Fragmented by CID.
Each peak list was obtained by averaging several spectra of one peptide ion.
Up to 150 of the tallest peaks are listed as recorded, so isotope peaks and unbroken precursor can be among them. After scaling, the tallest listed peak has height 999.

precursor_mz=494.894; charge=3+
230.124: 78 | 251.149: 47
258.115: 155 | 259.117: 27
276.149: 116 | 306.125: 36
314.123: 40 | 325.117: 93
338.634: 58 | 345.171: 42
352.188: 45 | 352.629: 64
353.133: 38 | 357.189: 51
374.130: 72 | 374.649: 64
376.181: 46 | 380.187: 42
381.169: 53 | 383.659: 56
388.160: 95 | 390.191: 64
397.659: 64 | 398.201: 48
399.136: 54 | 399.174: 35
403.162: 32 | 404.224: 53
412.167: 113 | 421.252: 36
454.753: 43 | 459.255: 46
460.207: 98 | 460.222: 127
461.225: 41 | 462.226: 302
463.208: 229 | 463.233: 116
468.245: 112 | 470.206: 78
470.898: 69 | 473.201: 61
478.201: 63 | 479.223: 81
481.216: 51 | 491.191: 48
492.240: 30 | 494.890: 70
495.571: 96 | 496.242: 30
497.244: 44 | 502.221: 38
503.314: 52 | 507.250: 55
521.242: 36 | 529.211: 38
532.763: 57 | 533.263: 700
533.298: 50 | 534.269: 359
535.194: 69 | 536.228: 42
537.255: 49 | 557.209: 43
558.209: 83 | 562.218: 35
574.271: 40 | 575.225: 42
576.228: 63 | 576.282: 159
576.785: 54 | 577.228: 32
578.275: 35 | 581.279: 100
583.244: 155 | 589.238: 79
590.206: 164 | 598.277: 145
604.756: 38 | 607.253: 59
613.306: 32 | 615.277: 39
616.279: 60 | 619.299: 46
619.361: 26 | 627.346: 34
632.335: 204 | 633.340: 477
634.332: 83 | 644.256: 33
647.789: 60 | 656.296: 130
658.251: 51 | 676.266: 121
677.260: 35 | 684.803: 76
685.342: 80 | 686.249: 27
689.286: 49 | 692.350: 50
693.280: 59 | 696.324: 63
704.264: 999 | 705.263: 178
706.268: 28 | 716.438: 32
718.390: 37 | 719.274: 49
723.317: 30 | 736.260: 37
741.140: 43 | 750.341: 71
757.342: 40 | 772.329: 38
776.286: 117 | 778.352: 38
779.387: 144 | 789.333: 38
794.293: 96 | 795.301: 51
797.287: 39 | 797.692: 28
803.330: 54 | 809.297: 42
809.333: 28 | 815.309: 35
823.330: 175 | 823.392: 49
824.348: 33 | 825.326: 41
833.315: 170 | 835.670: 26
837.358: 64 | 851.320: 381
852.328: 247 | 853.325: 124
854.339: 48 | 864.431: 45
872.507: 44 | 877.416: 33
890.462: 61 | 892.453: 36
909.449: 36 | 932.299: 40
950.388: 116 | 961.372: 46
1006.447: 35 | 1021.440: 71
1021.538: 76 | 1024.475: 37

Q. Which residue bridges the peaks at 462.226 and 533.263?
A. The spacing comes out at 71.037. That corresponds to alanine (A), residue mass 71.037.

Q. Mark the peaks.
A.
y2	276.149
y3	462.226
y4	533.263
y5	632.335
y6	779.387
y6^2	390.191
y9^2	576.282
y10^2	656.296
y11^2	684.803
b6	575.225
b7	704.264
b7^2	352.629
b8	851.320
b9	950.388
b10	1021.440
y8-NH3	1006.447
y10-NH3^2	647.789
b6-H2O	557.209
b7-H2O	686.249
b8-H2O	833.315
b10-H2O^2	502.221
a7	676.266
a8	823.330
precursor^3	494.890
int(AW-CO)	230.124
int(AW)	258.115
int(VAW)	357.189
int(EFV)	376.181
int(AW)+i	259.117
b7^2+i	353.133
y3+i	463.233
y4+i	534.269
y9^2+i	576.785
a7+i	677.260
b7+i	705.263
b7+2i	706.268
a8+i	824.348
b8+i	852.328
b8+2i	853.325
b8+3i	854.339

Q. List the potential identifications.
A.
  GGGC(cam)KDEFVAWEK [firm, 99%]

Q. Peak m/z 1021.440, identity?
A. The signal at m/z 1021.440 corresponds to b10, namely the first 10 residues (GGGCKDEFVA), charge 1+.

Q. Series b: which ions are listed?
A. b6, b7, b8, b9 and b10.

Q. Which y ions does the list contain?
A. y2, y3, y4, y5, y6, y9, y10 and y11.

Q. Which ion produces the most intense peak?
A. m/z 704.264 is due to b7, that is, the first 7 residues (GGGCKDE), charge 1+.